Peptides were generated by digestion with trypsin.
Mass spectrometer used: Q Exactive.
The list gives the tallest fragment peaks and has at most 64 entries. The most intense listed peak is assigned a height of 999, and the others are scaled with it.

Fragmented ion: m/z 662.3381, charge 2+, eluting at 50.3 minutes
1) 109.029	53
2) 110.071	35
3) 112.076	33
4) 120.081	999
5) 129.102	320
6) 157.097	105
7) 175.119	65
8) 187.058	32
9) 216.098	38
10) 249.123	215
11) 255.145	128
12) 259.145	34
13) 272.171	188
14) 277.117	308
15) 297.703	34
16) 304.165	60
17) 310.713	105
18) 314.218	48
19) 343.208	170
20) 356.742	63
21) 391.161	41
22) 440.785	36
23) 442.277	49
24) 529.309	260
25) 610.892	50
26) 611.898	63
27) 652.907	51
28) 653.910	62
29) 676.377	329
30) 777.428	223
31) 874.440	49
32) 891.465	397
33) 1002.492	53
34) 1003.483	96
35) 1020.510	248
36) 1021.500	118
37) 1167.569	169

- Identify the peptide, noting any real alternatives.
  1. GVFENTFSVAPR 99%

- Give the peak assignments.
  175.119 (y1+), 272.171 (y2+), 343.208 (y3+), 442.277 (y4+), 529.309 (y5+), 676.377 (y6+), 777.428 (y7+), 891.465 (y8+), 1020.510 (y9+), 1167.569 (y10+), 157.097 (b2+), 304.165 (b3+), 255.145 (y2-NH3+), 874.440 (y8-NH3+), 1002.492 (y9-H2O+), 1003.483 (y9-NH3+), 129.102 (a2+), 216.098 (internal NT), 249.123 (internal TF), 277.117 (internal FE), 391.161 (internal FEN), 120.081 (imm. F)

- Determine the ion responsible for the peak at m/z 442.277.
  The annotation at m/z 442.277 is y4+, which stands for the last 4 residues (VAPR), charge 1+.